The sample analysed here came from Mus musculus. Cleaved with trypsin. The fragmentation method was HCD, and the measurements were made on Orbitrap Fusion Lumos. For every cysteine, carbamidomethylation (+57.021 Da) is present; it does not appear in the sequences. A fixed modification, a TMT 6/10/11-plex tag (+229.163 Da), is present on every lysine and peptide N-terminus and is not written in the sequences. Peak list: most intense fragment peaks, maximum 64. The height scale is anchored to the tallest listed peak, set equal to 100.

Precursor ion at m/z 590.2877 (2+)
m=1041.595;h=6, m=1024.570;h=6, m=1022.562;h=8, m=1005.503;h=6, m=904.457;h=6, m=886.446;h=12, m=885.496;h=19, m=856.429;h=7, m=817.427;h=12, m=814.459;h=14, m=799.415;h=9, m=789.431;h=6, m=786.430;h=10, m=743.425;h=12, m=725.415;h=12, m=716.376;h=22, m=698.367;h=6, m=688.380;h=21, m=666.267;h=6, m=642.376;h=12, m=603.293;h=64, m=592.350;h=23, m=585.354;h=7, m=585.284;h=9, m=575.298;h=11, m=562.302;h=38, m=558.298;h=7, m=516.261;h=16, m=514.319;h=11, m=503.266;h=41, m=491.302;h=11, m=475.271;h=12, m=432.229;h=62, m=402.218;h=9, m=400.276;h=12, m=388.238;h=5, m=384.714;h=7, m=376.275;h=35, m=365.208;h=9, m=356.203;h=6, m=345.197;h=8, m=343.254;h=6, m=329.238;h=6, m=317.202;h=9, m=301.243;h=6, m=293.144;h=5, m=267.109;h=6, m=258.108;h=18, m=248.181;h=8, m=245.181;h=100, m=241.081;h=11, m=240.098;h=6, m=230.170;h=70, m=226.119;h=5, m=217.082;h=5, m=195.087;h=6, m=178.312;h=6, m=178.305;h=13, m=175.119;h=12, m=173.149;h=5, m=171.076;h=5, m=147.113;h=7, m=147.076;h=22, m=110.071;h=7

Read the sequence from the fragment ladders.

Charge 2+ and m/z 590.2877 put the neutral mass of the precursor at 1178.561 Da.

Beginning at a proton (1.007), read the b ions from the N-terminus:
b1 345.197: +344.190 = D with the terminal +229.16
b2 402.218: +57.021 = G
b3 516.261: +114.043 = N
b4 603.293: +87.032 = S
b5 716.376: +113.083 = L/I
b6 817.427: +101.051 = T
b7 904.457: +87.030 = S
Gap between the last b ion and the whole peptide (MH+, less water): 257.10 = tentatively A + W, or C(+57.02) + P, or E + Q, order unknown

These singly charged ions give only part of the sequence: DGNSLTS[257.10]. L = Leu or Ile.

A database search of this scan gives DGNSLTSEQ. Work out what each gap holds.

257.10 Da is EQ, whose residues add up to 257.101.
Peptide mass: 1178.562 Da (calculated).

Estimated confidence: high, 99%
Assigned peaks:
- 147.076: y1 +Q
- 345.197: b1 +D
- 402.218: b2 +G
- 516.261: b3 +N
- 603.293: b4 +S
- 716.376: b5 +L
- 817.427: b6 +T
- 904.457: b7 +S
- 258.108: y2-H2O
- 585.284: b4-H2O
- 698.367: b5-H2O
- 799.415: b6-H2O
- 886.446: b7-H2O
- 317.202: a1
- 575.298: a4
- 688.380: a5
- 789.431: a6
- 230.170: cleaved tag